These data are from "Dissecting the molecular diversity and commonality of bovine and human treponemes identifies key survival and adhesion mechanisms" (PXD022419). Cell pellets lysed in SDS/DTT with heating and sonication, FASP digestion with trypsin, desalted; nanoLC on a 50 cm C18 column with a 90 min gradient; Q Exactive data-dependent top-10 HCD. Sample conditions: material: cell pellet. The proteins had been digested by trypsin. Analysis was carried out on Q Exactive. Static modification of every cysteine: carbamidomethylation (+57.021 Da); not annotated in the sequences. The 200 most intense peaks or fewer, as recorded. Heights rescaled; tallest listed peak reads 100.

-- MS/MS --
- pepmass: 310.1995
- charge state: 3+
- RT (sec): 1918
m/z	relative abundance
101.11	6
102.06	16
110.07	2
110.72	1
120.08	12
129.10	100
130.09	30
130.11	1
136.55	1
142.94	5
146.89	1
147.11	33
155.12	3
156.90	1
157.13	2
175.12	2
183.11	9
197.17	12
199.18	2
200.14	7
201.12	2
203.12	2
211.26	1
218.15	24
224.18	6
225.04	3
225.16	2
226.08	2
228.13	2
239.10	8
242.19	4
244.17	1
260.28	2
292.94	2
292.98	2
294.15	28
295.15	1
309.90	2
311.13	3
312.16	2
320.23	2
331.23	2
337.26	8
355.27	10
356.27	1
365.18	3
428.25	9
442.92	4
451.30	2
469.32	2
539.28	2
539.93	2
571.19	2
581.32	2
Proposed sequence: KLLENLAK
Conf.: firm
Alternatives: none in contention
Modifications: none
Monoisotopic mass: 927.5753 Da
Precursor mass error: +1.5 ppm
Share of listed intensity explained: 66%
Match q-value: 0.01
Neutral mass: 927.577 Da
Fragment ions: a1 at 101.11 | immonium E at 102.06 | y1-H2O at 129.10 | y1-NH3 at 130.09 | y1-H2O isotope at 130.11 | y1 at 147.11 | y2-H2O at 200.14 | y2-NH3 at 201.12 | y2 at 218.15 | b2-H2O at 224.18 | b2-NH3 at 225.16 | b2 at 242.19 | y3 at 331.23 | b3-H2O at 337.26 | b3 at 355.27 | b3 isotope at 356.27 | y4-NH3 at 428.25 | b5-NH3 at 581.32